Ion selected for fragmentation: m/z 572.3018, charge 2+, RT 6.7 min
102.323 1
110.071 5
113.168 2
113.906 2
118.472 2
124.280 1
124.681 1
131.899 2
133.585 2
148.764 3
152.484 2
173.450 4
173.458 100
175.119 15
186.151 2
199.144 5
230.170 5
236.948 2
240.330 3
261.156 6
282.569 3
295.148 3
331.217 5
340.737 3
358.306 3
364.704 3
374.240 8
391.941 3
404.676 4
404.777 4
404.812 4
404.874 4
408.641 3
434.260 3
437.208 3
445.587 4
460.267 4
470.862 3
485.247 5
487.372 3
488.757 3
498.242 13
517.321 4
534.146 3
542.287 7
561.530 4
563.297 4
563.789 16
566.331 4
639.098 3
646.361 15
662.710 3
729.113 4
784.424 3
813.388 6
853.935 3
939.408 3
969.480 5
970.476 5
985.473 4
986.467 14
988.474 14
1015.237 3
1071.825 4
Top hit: (tmt)-TVSEHGER (prob. 0.75)
Explained peaks: imm H at 110.071; y1 at 175.119; tag ion at 230.170; b1 at 331.217; b7 2+ at 485.247; y4 at 498.242; b3 at 517.321; precursor-H2O 2+ at 563.297; precursor-NH3 2+ at 563.789; b4 at 646.361; y7 at 813.388; b7 at 969.480; b7 M+1 at 970.476

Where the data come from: Sample source (organism): Homo sapiens. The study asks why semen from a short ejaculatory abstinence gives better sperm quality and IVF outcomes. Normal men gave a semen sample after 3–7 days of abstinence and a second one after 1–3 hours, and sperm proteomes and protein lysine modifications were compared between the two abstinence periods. Sample details: material: sperm from semen; clinical group: normal. Proteolysis: trypsin. The spectra come from Orbitrap Fusion, and fragmentation was by HCD.